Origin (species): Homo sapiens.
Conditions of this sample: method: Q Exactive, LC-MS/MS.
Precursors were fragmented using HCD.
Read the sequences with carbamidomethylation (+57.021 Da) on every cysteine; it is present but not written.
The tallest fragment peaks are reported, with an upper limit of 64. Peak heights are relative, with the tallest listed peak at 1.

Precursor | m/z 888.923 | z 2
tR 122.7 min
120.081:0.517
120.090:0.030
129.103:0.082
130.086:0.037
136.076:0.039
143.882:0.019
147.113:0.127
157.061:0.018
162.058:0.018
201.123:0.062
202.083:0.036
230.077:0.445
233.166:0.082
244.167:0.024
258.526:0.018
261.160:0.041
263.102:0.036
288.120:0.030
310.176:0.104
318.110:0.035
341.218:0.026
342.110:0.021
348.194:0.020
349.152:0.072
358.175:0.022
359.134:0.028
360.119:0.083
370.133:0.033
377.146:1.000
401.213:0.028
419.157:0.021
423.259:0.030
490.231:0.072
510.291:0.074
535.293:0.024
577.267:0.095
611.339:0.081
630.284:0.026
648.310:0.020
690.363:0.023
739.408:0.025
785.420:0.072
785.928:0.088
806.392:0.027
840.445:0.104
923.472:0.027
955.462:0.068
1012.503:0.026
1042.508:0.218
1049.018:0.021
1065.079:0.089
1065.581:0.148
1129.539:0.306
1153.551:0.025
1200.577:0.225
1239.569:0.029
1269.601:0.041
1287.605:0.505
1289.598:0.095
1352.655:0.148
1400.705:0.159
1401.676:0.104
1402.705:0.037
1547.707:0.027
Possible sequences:
#1 NDFLSASSDTQTSLYK: 99%
Theoretical neutral mass: 1775.8214 Da
Explained intensity: 78%
Organism: Homo sapiens
Order not shown by the fragments: N1-D2
Assigned peaks: 120.081 imm. F | 129.103 y1-H2O | 130.086 y1-NH3 | 136.076 imm. Y | 147.113 y1 | 201.123 internal LS | 202.083 a2 | 230.077 b2 | 233.166 internal FL-CO | 261.160 internal FL | 263.102 internal DF | 310.176 y2 | 348.194 internal FLS | 349.152 a3 | 359.134 b3-H2O | 360.119 b3-NH3 | 377.146 b3 | 423.259 y3 | 490.231 b4 | 510.291 y4 | 577.267 b5 | 611.339 y5 | 630.284 b6-H2O | 739.408 y6 | 840.445 y7 | 955.462 y8 | 1042.508 y9 | 1129.539 y10 | 1200.577 y11 | 1269.601 y12-H2O | 1287.605 y12 | 1400.705 y13